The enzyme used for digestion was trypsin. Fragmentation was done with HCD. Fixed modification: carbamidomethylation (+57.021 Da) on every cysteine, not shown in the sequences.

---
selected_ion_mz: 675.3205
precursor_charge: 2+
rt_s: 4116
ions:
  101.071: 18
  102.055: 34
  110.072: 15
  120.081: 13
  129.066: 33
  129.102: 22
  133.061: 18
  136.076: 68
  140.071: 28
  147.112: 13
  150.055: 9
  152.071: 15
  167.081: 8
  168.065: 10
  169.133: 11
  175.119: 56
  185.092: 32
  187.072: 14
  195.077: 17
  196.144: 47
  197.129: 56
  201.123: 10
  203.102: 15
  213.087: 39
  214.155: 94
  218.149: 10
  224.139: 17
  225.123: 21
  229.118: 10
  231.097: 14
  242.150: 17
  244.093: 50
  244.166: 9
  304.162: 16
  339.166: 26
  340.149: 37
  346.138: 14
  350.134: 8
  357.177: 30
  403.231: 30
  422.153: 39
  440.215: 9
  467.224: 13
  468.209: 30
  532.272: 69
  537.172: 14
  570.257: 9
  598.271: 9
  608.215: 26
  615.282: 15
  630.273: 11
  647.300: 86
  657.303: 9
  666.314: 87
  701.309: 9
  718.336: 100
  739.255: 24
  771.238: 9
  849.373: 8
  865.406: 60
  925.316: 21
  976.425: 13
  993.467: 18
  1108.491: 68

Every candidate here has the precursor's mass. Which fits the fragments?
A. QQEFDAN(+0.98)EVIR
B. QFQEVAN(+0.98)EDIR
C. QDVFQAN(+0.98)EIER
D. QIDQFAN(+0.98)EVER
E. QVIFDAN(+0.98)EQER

Candidate D: QIDQFAN(+0.98)EVER. The number of matched b and y ions is 1 for A, 5 for B, 3 for C, 11 for D and 2 for E.

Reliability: 0.99
Ions assigned: 101.071 a1, 102.055 Imm-E, 120.081 Imm-F, 175.119 y1, 187.072 internal AN(+0.98), 201.123 internal ID-CO, 214.155 a2, 224.139 b2-H2O, 225.123 b2-NH3, 229.118 internal ID, 242.150 b2, 244.093 internal DQ, 304.162 y2, 339.166 b3-H2O, 340.149 b3-NH3, 357.177 b3, 403.231 y3, 467.224 b4-H2O, 468.209 b4-NH3, 532.272 y4, 615.282 b5-NH3, 630.273 y5-NH3, 647.300 y5, 666.314 parent-H2O²⁺, 701.309 y6-NH3, 718.336 y6, 865.406 y7, 993.467 y8, 1108.491 y9